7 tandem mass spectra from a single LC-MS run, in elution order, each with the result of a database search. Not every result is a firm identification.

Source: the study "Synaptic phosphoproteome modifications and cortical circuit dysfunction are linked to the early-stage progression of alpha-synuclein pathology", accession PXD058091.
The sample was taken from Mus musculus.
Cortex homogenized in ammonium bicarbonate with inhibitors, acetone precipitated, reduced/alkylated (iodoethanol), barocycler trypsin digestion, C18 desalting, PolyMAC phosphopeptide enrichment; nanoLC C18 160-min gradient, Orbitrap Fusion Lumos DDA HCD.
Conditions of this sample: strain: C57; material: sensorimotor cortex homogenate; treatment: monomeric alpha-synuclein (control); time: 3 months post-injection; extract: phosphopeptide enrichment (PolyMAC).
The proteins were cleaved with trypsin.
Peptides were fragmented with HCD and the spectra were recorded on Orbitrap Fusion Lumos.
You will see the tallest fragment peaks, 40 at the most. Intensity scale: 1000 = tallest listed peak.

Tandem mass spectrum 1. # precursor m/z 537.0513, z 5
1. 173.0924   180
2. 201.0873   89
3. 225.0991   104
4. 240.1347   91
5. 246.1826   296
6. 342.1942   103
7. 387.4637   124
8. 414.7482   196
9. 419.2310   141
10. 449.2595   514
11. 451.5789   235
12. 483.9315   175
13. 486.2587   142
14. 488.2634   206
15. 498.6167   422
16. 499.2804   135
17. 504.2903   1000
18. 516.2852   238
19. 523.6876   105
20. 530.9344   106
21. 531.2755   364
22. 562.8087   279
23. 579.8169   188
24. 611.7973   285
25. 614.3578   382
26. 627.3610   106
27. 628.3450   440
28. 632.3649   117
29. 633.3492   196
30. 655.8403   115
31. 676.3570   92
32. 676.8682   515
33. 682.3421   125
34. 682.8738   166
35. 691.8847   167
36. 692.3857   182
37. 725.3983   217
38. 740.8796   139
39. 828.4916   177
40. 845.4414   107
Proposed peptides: {"SHSGTS(ph)PDNTAPPPPPPRPQPSHSR": "uncertain", "SHS(ph)GTSPDNTAPPPPPPRPQPSHSR": "outside chance", "SHSGT(ph)SPDNTAPPPPPPRPQPSHSR": "outside chance", "S(ph)HSGTSPDNTAPPPPPPRPQPSHSR": "outside chance"}
Localization is not certain.
Assigned peaks (first sequence): y9^2 = 531.28, y10^2 = 579.82, y11^2 = 628.35, y11^3 = 419.23, y12^2 = 676.87, y12^3 = 451.58, y13^2 = 725.40, y13^3 = 483.93, y14^3 = 516.29, y19^3 = 682.34, b2 = 225.10, b10-18^2 = 523.69

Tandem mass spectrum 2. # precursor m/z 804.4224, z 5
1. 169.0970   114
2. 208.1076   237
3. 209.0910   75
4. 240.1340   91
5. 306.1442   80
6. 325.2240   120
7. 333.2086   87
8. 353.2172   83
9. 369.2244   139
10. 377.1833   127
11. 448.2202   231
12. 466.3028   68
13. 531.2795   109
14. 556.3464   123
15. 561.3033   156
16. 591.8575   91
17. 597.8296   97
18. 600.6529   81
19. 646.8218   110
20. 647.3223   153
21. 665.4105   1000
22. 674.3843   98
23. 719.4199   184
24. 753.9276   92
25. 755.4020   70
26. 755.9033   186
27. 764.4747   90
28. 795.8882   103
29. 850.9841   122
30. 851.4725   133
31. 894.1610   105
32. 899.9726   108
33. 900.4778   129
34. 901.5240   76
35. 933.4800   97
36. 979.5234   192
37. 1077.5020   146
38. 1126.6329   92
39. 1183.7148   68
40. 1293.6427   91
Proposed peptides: {"QPPAALIKPASS(ph)PPSQSASPVKPPS(ph)PGTPALHVPAKPPR": "outside chance", "QPPAALIKPASSPPSQSAS(ph)PVKPPS(ph)PGTPALHVPAKPPR": "outside chance", "QPPAALIKPAS(ph)SPPSQSASPVKPPS(ph)PGTPALHVPAKPPR": "outside chance"}
Localization is not certain.
Assigned peaks (first sequence): y3 = 369.22, y6 = 665.41, y6^2 = 333.21, y7 = 764.47, y11^2 = 591.86, y14^2 = 719.42, y17^2 = 899.97, y15-98^2 = 753.93, y17-98^2 = 850.98, b2-18 = 208.11, b2-17 = 209.09, b3-17 = 306.14, b4-17 = 377.18, b5-17 = 448.22, b6-17 = 561.30, b7-17 = 674.38, internal PA = 169.10, internal PAA = 240.13, internal PVK = 325.22, internal PAAL = 353.22, internal PAALI = 466.30, y17^2 M+1 = 900.48

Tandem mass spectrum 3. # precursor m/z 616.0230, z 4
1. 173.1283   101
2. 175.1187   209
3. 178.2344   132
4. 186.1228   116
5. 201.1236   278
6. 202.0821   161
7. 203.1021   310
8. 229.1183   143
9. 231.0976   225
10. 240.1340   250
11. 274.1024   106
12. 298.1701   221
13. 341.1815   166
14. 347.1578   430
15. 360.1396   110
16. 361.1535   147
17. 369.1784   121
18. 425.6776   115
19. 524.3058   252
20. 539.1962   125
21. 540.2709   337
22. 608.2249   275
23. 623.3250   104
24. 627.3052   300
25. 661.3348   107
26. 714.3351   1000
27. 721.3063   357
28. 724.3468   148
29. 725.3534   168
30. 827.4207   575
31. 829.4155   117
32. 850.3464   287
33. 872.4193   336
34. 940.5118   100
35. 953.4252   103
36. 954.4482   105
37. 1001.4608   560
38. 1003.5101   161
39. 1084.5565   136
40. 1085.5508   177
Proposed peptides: {"RS(ph)SAGS(ph)LESNVEGSIISSPHMR": "uncertain", "RSS(ph)AGS(ph)LESNVEGSIISSPHMR": "uncertain", "RS(ph)S(ph)AGSLESNVEGSIISSPHMR": "outside chance"}
Localization is not certain.
Species: Mus musculus
Assigned peaks (first sequence): y1 = 175.12, y4 = 540.27, y5 = 627.31, y6 = 714.34, y7 = 827.42, y8 = 940.51, y10 = 1084.56, b5 = 539.20, y17-17^2 = 953.43, b6-98 = 608.22, b7-98 = 721.31, b7-98^2 = 361.15, b8-98 = 850.35, b8-98^2 = 425.68, internal SI-28 = 173.13, internal SI = 201.12, internal SN = 202.08, internal VE = 229.12, internal EGS = 274.10, y10 M+1 = 1085.55

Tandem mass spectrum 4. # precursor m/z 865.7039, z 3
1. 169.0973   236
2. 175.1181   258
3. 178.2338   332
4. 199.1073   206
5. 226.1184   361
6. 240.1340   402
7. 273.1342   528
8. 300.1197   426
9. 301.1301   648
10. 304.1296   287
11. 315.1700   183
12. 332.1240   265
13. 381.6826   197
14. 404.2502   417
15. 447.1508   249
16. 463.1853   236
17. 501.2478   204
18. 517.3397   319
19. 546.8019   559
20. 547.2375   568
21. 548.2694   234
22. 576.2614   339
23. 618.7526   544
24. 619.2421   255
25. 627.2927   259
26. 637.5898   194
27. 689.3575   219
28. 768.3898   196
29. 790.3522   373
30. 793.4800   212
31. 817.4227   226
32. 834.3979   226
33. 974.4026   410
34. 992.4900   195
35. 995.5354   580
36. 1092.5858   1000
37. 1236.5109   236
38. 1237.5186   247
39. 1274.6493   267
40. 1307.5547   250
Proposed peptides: {"HYTVGS(ph)YDS(ph)FDAPSDYIIKEK": "favoured"}
Assigned peaks: y3 = 404.25, y4 = 517.34, y6 = 793.48, y8 = 995.54, y9 = 1092.59, y9^2 = 546.80, b2 = 301.13, b4 = 501.25, b6-98 = 627.29, b7-98 = 790.35, a2 = 273.13, internal PSD = 300.12, internal PSDY = 463.19

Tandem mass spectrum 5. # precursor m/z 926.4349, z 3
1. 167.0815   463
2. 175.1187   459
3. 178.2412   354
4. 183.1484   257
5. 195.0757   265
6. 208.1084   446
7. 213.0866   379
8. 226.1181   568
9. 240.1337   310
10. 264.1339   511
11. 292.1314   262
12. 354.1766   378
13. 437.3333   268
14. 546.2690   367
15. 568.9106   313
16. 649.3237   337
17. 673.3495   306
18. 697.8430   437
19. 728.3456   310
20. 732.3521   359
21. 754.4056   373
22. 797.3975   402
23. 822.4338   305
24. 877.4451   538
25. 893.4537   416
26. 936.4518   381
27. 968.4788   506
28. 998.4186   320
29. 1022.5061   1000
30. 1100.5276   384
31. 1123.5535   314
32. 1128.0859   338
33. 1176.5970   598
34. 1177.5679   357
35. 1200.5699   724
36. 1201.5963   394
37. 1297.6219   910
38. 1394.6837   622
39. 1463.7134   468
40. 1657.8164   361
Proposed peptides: {"GPAGAAAFLHEPPS(ph)PPPSFDHYLGHK": "probable"}
Chemical formula: C126H178N33O37P
Monoisotopic mass: 2776.2799 Da
Species: Mus musculus
Assigned peaks: y6 = 754.41, y10 = 1200.57, y11 = 1297.62, y11^2 = 649.32, y12 = 1394.68, y12^2 = 697.84, b3 = 226.12, b5 = 354.18, b10 = 893.45, b11 = 1022.51, y13-98 = 1463.71, y13-98^2 = 732.35, y15-98 = 1657.82, b3-18 = 208.11

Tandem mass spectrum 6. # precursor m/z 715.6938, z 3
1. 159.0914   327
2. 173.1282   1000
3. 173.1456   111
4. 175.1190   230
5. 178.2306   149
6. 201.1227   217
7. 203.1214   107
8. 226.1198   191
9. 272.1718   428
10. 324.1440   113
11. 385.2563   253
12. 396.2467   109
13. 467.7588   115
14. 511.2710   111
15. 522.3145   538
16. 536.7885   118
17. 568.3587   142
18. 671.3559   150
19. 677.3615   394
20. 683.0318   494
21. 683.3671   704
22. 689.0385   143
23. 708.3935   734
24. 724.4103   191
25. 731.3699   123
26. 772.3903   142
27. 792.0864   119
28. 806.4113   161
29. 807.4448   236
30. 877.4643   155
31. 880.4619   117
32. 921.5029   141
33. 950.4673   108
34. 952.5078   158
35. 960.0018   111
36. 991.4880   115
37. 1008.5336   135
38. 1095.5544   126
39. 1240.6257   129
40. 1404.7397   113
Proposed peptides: {"RLQLGSS(ph)LDSSNVWHLPR": "uncertain", "RLQLGS(ph)SLDSSNVWHLPR": "uncertain"}
Localization is not certain.
Assigned peaks (first sequence): y1 = 175.12, y2 = 272.17, y3 = 385.26, y4 = 522.31, y5 = 708.39, y7 = 921.50, y8 = 1008.53, b5 = 568.36, b7-98 = 724.41, b12-98 = 1240.63, prec-98^3 = 683.03, internal WH = 324.14, immonium W = 159.09, prec-98^3 M+1 = 683.37

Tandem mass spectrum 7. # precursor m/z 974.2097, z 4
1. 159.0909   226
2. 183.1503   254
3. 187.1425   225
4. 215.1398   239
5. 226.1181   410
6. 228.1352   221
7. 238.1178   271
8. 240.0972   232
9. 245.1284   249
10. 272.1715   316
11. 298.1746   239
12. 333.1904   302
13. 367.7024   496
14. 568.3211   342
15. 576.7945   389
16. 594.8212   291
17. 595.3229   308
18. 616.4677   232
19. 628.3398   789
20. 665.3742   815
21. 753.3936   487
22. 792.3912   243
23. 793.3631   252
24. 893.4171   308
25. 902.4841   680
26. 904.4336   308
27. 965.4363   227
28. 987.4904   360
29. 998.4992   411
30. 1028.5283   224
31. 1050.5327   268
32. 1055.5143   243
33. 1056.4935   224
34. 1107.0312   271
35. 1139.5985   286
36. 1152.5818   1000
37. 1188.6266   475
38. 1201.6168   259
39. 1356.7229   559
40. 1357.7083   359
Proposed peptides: {"TLY(ph)EEAEEASDISQQVANLAISPTTPGPSWPGDALR": "outside chance", "TLYEEAEEASDISQQVANLAIS(ph)PTTPGPSWPGDALR": "outside chance", "TLYEEAEEAS(ph)DISQQVANLAISPTTPGPSWPGDALR": "outside chance", "TLYEEAEEASDIS(ph)QQVANLAISPTTPGPSWPGDALR": "outside chance"}
Localization is not certain.
Assigned peaks (first sequence): y6 = 628.34, y9 = 998.50, y10 = 1055.51, y11 = 1152.58, y11^2 = 576.79, y23^2 = 1188.63, b2 = 215.14, a2 = 187.14, internal ISP = 298.17, immonium W = 159.09